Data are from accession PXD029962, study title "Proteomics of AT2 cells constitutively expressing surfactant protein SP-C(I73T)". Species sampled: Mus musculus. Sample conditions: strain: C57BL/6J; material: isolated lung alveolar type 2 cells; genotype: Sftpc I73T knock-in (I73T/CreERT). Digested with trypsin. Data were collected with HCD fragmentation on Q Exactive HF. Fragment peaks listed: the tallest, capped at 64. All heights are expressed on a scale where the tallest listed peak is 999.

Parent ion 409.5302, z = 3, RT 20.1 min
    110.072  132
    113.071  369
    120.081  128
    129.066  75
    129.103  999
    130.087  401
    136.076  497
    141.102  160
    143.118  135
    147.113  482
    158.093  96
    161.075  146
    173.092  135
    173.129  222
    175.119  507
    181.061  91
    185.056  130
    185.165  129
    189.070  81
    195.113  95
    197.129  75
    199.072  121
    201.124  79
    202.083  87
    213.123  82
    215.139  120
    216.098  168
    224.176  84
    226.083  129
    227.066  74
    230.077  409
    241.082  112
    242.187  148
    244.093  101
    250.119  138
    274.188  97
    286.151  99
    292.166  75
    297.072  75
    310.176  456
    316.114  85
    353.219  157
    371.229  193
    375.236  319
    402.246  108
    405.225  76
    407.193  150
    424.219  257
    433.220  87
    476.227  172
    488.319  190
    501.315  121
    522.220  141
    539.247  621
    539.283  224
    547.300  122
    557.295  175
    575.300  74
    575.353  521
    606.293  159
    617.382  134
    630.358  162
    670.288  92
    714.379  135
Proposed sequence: KLEEGMDNYK
Estimated probability: 0.99
Mods: none
Monoisotopic mass: 1225.5649 Da
Mass error: +3.2 ppm
Backbone bonds with an ion: 7 of 9
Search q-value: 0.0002
Source protein: Glutathione S-transferase omega-1 (Gsto1, O09131)
Location: 152-161
Organism: Mus musculus
Fragment matches: y1 = 147.113, y2 = 310.176, y3 = 424.219, y4 = 539.247, y5 = 670.288, b2 = 242.187, b3 = 371.229, b5 = 557.295, y1-H2O = 129.103, y1-NH3 = 130.087, y2-H2O = 292.166, y3-NH3 = 407.193, y4-NH3 = 522.220, b2-H2O = 224.176, b3-H2O = 353.219, b5-H2O = 539.283, EEG internal = 316.114, Imm-Y = 136.076